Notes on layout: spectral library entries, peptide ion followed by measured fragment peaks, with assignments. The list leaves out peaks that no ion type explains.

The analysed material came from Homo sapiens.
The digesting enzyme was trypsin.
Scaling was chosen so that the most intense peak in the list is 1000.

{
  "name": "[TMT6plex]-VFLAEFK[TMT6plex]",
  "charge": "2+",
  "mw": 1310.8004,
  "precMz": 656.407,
  "peakList": [[230.17,1000,"cleaved tag"],[233.16,25,"FL-CO internal"],[261.16,21,"FL internal"],[301.24,326,"a1"],[329.24,457,"b1"],[376.28,240,"y1"],[448.31,41,"a2"],[476.31,354,"b2"],[523.34,263,"y2"],[561.40,35,"a3"],[589.39,192,"b3"],[652.39,154,"y3"],[660.43,125,"b4"],[723.42,208,"y4"],[761.48,22,"a5"],[789.47,201,"b5"],[836.51,116,"y5"],[983.58,249,"y6"]]
}
ID confidence: 99%

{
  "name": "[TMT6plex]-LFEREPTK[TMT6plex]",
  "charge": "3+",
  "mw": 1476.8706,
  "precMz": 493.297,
  "peakList": [[102.06,277,"immonium E"],[112.09,142,"immonium R-NH3"],[120.08,226,"immonium F"],[230.17,1000,"cleaved tag"],[287.69,35,"y3++"],[315.26,133,"a1"],[343.25,362,"b1"],[376.28,365,"y1"],[388.24,64,"b4++"],[430.26,66,"y5++"],[452.76,35,"b5++"],[459.32,55,"y2-H2O"],[477.32,368,"y2"],[490.32,339,"b2"],[568.33,37,"y7++"],[574.38,859,"y3"],[591.37,51,"a3"],[619.37,302,"b3"],[685.41,56,"y4-H2O"],[703.42,59,"y4"],[758.44,275,"b4-NH3"],[887.48,167,"b5-NH3"]]
}
ID confidence: 99%

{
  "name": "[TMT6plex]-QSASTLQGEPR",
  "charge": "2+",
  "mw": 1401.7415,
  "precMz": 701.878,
  "peakList": [[158.09,59,"y1-NH3"],[175.12,390,"y1"],[230.17,486,"cleaved tag"],[255.15,342,"y2-NH3"],[272.17,1000,"y2"],[330.23,96,"a1"],[358.23,280,"b1"],[516.30,71,"b3"],[686.36,99,"b5-H2O"],[704.38,272,"b5"],[817.46,95,"b6"],[1045.53,292,"y10"],[1131.59,91,"b9"]]
}
ID confidence: 99%

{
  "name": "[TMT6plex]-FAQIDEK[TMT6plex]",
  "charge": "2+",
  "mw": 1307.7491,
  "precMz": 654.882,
  "peakList": [[230.17,1000,"cleaved tag"],[349.24,136,"a1"],[376.28,266,"y1"],[377.24,300,"b1"],[420.28,100,"a2"],[448.28,177,"b2"],[505.32,360,"y2"],[548.34,56,"a3"],[576.33,275,"b3"],[620.35,137,"y3"],[689.41,35,"b4"],[733.43,111,"y4"],[804.45,256,"b5"],[861.49,34,"y5"],[932.53,132,"y6"],[933.50,43,"b6"]]
}
ID confidence: 99%

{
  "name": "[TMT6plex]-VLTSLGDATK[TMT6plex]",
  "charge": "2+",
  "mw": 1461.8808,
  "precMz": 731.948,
  "peakList": [[230.17,1000,"cleaved tag"],[301.24,330,"a1"],[329.24,380,"b1"],[376.28,201,"y1"],[442.32,284,"b2"],[477.33,69,"y2"],[543.37,64,"b3"],[548.36,396,"y3"],[720.41,111,"y5"],[915.54,245,"b7"],[1134.66,174,"y9"]]
}
ID confidence: 99%

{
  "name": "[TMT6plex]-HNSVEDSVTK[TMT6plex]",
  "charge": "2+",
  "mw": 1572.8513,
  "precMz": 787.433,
  "peakList": [[230.17,1000,"cleaved tag"],[367.23,266,"b1"],[376.27,291,"y1"],[477.32,246,"y2"],[481.27,86,"b2"],[568.30,83,"b3"],[663.43,375,"y4"],[667.37,78,"b4"],[778.44,86,"y5"],[796.41,67,"b5"],[907.51,65,"y6"],[911.45,399,"b6"],[998.47,85,"b7"]]
}
ID confidence: 99%